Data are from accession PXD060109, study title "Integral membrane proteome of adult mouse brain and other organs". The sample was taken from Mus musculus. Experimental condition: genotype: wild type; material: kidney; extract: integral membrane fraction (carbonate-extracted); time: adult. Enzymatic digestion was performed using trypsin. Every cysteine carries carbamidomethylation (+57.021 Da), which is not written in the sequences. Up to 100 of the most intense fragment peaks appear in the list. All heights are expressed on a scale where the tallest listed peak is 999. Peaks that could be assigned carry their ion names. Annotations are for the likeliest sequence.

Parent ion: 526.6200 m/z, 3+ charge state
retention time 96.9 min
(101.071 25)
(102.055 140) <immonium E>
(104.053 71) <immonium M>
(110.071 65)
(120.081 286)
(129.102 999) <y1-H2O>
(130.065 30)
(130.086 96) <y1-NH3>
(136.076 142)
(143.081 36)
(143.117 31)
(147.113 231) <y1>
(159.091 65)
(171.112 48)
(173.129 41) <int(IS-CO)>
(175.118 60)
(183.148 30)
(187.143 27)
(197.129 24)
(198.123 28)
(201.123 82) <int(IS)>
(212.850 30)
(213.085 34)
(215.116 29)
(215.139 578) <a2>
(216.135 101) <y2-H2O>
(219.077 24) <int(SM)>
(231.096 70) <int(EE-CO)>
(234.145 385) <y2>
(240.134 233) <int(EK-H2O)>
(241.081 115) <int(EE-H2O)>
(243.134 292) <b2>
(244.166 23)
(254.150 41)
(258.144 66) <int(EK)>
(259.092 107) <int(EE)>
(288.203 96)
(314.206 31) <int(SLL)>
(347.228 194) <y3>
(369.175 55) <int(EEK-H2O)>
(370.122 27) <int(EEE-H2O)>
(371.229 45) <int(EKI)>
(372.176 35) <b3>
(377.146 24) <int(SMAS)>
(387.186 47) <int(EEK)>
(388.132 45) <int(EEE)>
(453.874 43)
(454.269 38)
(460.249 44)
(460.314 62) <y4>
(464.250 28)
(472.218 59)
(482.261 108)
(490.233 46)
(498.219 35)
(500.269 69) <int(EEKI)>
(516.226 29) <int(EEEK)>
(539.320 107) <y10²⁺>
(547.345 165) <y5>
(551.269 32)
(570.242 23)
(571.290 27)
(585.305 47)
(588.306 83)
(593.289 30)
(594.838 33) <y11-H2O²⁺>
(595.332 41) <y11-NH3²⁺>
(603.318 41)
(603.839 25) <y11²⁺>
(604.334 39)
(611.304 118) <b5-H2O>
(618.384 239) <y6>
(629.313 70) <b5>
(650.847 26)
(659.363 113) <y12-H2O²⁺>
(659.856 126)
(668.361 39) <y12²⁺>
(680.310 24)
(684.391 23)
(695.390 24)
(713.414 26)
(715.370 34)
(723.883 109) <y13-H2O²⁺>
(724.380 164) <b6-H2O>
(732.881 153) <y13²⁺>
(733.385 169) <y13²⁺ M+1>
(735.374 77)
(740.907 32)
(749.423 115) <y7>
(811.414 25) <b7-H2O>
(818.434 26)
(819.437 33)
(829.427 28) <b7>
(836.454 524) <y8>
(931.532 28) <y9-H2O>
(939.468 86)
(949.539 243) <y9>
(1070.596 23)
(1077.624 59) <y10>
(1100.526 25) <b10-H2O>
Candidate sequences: {"IEEEKISMASLLSK": "near certain"}
Molecular formula: C68H120N16O24S
Error: -0.0 ppm
Bonds covered: 13 of 13
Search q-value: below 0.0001
From protein: Solute carrier family 12 member 1 (Slc12a1, P55014)
Taxon: Mus musculus